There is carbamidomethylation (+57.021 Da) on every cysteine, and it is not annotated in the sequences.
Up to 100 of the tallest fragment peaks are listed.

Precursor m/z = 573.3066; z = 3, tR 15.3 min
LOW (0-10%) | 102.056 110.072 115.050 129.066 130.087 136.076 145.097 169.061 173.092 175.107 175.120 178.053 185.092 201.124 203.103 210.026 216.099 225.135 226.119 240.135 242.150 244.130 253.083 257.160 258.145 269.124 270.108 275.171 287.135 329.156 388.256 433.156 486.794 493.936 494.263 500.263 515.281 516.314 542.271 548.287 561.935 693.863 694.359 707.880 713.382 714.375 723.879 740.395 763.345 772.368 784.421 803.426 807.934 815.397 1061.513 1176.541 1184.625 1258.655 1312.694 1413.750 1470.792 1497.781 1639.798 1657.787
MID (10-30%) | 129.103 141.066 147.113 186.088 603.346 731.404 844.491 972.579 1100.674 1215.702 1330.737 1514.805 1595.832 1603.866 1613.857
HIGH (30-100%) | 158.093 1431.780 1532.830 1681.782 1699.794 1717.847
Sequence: NATTDDKKLQSQLQK - secure, 99%
Modified residues: none | Theoretical neutral mass: 1716.9006 Da | Matched intensity: 58% | Backbone bonds with an ion: 14 of 14 | Source protein: Nascent polypeptide-associated complex subunit beta (ACA1_071440, L8HE68) | Residues: 32-46 | Organism: Acanthamoeba castellanii | Precursor neutral mass: 1716.898 Da
Interpreted peaks:
129.103	y1-H2O+
130.087	y1-NH3+
145.097	internal AT-CO
147.113	y1+
158.093	a2+
169.061	b2-NH3+
173.092	internal AT
175.107	internal TT-CO
185.092	internal TT-H2O
186.088	b2+
203.103	internal TT
216.099	internal QS
242.150	internal LQ
244.130	internal DK
257.160	y2-H2O+
258.145	y2-NH3+
269.124	b3-H2O+
270.108	b3-NH3+
275.171	y2+
287.135	b3+
388.256	y3+
433.156	internal TTDD
486.794	y8++
494.263	b9++
516.314	y4+
603.346	y5+
707.880	y12-NH3++
714.375	y6-NH3+
731.404	y6+
844.491	y7+
972.579	y8+
1100.674	y9+
1215.702	y10+
1330.737	y11+
1431.780	y12+
1514.805	y13-H2O+
1532.830	y13+
1603.866	y14+

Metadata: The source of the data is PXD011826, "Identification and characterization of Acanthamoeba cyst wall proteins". Origin (species): Acanthamoeba castellanii str. Neff. Sample conditions: strain: Neff; material: purified mature cyst walls. The protease here was trypsin.